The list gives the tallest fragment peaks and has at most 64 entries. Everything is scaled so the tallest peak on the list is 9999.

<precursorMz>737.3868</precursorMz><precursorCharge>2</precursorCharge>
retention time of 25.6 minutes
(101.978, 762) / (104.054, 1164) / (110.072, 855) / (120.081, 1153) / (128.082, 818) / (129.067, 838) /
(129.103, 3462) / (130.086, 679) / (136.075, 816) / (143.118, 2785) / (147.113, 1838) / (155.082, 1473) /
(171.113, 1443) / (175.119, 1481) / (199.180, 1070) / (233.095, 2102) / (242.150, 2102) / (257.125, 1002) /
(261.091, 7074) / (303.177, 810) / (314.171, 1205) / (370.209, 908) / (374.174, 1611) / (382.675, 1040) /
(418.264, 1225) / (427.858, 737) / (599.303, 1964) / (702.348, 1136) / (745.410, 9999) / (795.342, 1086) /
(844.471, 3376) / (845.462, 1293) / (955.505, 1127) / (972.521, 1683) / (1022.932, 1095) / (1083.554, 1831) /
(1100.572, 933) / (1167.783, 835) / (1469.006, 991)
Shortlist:
#1 MEIQQVPTETAVK, almost certain
Mods: none
Formula: C63H108N16O22S
Mass error: +3.1 ppm
Bonds covered: 7 of 12
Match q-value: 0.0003
Organism: Anaerostipes caccae
Precursor neutral mass: 1472.759 Da
Assignments: 147.113 is y1 | 418.264 is y4 | 745.410 is y7 | 844.471 is y8 | 972.521 is y9 | 261.091 is b2 | 374.174 is b3 | 129.103 is y1-18 | 130.086 is y1-17 | 955.505 is y9-17 | 1083.554 is y10-17 | 233.095 is a2 | 143.118 is AV-28 internal | 171.113 is AV internal | 242.150 is IQ internal | 257.125 is QQ internal | 370.209 is IQQ internal | 599.303 is PTETAV internal | 104.054 is imm(M)

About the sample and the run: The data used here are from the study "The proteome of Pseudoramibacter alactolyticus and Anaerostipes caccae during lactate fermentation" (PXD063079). Species in the dataset: Anaerostipes caccae and Pseudoramibacter alactolyticus. Experimental condition: material: cells; time: mid-exponential phase. Digestion: trypsin. Mass spectrometer: Q Exactive. Fragmentation method: HCD.